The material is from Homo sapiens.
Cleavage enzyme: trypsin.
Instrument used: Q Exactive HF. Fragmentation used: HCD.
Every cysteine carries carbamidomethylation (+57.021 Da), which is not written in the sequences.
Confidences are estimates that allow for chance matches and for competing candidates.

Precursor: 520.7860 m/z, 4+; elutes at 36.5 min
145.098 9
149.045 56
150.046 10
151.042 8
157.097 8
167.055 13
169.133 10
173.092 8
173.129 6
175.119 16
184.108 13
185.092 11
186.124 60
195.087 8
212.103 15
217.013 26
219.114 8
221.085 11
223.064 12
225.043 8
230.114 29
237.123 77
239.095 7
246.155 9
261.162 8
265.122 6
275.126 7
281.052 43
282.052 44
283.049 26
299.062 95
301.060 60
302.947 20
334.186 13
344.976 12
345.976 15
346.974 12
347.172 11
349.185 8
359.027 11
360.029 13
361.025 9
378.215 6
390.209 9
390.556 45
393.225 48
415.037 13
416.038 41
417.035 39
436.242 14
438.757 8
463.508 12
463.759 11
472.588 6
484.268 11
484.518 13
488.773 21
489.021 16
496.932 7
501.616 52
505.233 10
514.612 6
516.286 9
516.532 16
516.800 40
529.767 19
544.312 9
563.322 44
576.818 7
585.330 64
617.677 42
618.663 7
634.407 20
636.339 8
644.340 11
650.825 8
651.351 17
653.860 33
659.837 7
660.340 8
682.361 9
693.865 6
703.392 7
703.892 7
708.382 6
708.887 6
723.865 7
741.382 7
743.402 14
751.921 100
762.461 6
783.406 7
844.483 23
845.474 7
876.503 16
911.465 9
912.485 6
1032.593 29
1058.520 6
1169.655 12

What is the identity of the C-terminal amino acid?
Arginine, written R.

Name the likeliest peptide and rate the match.
GATYGKPVHHGVNQLKFAR (0.99)

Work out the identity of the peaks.
175.12	y1
246.16	y2
393.23	y3
261.16	y4(2+)
634.41	y5
762.46	y6
876.50	y7
438.76	y7(2+)
1032.59	y9
516.80	y9(2+)
1169.66	y10
585.33	y10(2+)
390.56	y10(3+)
653.86	y11(2+)
436.24	y11(3+)
703.39	y12(2+)
751.92	y13(2+)
501.62	y13(3+)
544.31	y14(3+)
844.48	y15(2+)
563.32	y15(3+)
617.68	y16(3+)
463.51	y16(4+)
651.35	y17(3+)
488.77	y17(4+)
230.11	b3
911.47	b9
659.84	b13(2+)
723.87	b14(2+)
576.82	y10-17(2+)
743.40	y13-17(2+)
212.10	b3-18
650.83	b13-18(2+)
516.29	precursor-18(4+)
516.53	precursor-17(4+)
145.10	internal AT-28
157.10	internal GV
173.09	internal AT
186.12	internal GK
195.09	internal HG
219.11	internal FA
275.13	internal HH
334.19	internal PVH
349.19	internal YGK
463.76	y16(4+) 13C
489.02	y17(4+) 13C
660.34	b13(2+) 13C
703.89	y12(2+) 13C